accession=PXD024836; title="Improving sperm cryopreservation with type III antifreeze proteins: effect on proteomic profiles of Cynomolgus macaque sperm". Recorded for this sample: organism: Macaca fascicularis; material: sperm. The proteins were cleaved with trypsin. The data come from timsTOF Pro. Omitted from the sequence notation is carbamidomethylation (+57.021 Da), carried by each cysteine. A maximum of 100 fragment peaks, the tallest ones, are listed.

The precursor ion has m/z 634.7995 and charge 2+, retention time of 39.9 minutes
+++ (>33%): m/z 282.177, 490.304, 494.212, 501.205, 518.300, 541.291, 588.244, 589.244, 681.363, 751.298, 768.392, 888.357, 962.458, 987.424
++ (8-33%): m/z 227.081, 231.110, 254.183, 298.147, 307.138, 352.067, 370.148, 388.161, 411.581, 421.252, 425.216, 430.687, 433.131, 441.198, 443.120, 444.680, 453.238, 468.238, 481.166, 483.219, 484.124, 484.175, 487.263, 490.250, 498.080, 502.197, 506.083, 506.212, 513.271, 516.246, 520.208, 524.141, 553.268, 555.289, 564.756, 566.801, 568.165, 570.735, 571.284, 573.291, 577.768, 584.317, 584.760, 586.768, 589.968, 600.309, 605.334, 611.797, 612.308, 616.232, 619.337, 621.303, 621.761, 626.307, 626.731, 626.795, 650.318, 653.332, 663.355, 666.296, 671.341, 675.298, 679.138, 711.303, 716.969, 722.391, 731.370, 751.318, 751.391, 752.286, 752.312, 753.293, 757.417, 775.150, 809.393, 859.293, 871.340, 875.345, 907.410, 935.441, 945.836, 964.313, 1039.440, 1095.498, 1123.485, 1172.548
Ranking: unassigned